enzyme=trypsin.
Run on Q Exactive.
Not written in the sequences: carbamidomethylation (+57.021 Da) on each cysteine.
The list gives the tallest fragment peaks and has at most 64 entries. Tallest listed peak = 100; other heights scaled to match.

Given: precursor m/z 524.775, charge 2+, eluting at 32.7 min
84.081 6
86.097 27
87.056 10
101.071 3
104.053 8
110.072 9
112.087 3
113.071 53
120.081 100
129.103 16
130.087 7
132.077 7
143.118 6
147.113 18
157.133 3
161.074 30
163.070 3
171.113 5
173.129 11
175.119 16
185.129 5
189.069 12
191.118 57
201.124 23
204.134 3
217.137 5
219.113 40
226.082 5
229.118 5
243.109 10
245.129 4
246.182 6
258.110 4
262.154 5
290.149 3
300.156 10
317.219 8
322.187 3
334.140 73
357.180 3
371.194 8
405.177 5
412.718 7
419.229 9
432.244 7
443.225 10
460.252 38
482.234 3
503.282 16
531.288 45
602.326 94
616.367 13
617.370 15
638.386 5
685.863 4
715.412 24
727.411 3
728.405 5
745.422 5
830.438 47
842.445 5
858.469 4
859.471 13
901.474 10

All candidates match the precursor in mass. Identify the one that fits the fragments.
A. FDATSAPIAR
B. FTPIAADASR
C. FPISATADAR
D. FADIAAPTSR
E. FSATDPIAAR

FADIAAPTSR, listed as D. Looking at matched b and y ions, we get 4 for A, 3 for B, 3 for C, 10 for D and 2 for E.

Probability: 0.99
Matched peaks:
- 86.097: L/I immonium
- 112.087: R-NH3 immonium
- 120.081: F immonium
- 157.133: int. IA-CO
- 175.119: y1
- 185.129: int. IA
- 191.118: a2
- 201.124: int. DI-CO
- 219.113: b2
- 229.118: int. DI
- 262.154: y2
- 300.156: int. ADI
- 334.140: b3
- 357.180: int. APTS
- 371.194: int. ADIA
- 443.225: y4-NH3
- 460.252: y4
- 531.288: y5
- 602.326: y6
- 715.412: y7
- 830.438: y8
- 901.474: y9
Further peaks fit a co-eluting peptide: GMNQLADAVK/2 at m/z 523.77, with y1 147.113, b2 189.069, y2 246.182, y3 317.219, y4 432.244, y5 503.282, y6 616.367, y8 858.469